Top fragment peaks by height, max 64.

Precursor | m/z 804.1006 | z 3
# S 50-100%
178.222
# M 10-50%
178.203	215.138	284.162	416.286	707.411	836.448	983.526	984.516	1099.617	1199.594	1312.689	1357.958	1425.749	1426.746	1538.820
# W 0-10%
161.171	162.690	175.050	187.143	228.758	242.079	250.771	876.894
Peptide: LTSEGAAK(+114.04)LLLDTFEYQGLVK - 0.90
Calculated monoisotopic mass: 2409.2791 Da
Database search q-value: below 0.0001
Protein: Centromere protein V (CENPV, Q7Z7K6)
Protein positions: 127-147
Protein's organism: Homo sapiens
Assigned peaks:
187.143 a(2)
215.138 b(2)
284.162 b(3)-H2O
416.286 y(4)
707.411 y(6)
836.448 y(7)
983.526 y(8)
1199.594 y(10)
1312.689 y(11)
1425.749 y(12)
1426.746 y(12) isotope
1538.820 y(13)

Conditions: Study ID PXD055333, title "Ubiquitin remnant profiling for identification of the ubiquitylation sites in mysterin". Sampled organism(s): Homo sapiens. Experimental condition: strain: HEK293T; material: cells; genotype: mysterin RING finger and RZ finger mutant (H4014N/H4509A) overexpression; extract: K-ε-GG ubiquitin remnant peptide enrichment. Digestion of the proteins employed trypsin. Mass spectrometer Orbitrap Fusion Lumos, fragmentation HCD.